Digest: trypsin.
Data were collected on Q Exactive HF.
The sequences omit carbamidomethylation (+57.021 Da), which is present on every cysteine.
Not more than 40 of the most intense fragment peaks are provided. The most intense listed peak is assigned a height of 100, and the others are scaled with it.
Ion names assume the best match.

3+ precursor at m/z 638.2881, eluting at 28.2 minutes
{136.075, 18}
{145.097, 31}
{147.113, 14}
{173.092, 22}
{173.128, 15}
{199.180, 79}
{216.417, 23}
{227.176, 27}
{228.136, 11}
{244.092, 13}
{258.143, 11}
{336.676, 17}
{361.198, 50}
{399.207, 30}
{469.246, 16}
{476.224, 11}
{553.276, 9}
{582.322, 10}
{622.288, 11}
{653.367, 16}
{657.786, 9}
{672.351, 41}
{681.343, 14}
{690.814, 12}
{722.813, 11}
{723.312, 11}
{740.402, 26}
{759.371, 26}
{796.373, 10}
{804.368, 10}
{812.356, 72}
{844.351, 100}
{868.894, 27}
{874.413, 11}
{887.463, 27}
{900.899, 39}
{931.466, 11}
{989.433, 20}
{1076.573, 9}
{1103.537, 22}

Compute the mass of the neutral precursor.
M = (m/z − 1.00728) × 3 = 1911.842 Da.

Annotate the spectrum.
361.198,y2 +WR
476.224,y3 +D
672.351,y5 +PV
336.676,y5++
759.371,y6 +S
874.413,y7 +D
989.433,y8 +D
399.207,b3 +NRQ
553.276,b5 +PG
681.343,b6 +Q
796.373,b7 +D
244.092,internal DGA

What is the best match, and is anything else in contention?
  NRQPGQDGADDSPVDWR (almost certain)

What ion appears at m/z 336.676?
For m/z 336.676, the assignment is y5++: the last 5 residues (PVDWR), charge 2+.

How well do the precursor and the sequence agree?
m/z (calc) = 638.2893; error = -1.8 ppm.